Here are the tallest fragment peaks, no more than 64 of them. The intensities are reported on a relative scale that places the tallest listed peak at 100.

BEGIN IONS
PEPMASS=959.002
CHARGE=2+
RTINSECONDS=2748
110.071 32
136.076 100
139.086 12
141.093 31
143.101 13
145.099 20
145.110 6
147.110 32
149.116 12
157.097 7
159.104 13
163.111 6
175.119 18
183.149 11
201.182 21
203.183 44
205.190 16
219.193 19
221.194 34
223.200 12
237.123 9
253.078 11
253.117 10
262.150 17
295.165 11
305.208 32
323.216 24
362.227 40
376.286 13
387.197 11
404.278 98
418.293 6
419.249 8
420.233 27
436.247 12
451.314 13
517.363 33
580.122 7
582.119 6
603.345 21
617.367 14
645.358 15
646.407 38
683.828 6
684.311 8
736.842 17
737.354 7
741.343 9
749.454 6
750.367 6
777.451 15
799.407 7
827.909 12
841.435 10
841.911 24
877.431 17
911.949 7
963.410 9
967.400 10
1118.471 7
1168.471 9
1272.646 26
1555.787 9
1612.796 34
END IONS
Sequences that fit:
1. (+304.21)-GPWPASGEIDIVESR - 70%
2. something else - 30%
Measured neutral mass: 1915.989 Da
Peaks accounted for: 175.119 y1+ | 262.150 y2+ | 362.227 b1+ | 603.345 y5+ | 617.367 a3+ | 645.358 b3+ | 1272.646 y12+ | 1555.787 y14+

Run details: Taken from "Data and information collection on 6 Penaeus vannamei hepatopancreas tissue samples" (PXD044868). Organism: Penaeus vannamei. Experimental condition: material: hepatopancreas; treatment: white spot syndrome virus infection; time: 12 h post infection. Digestion: trypsin. Run on Q Exactive HF.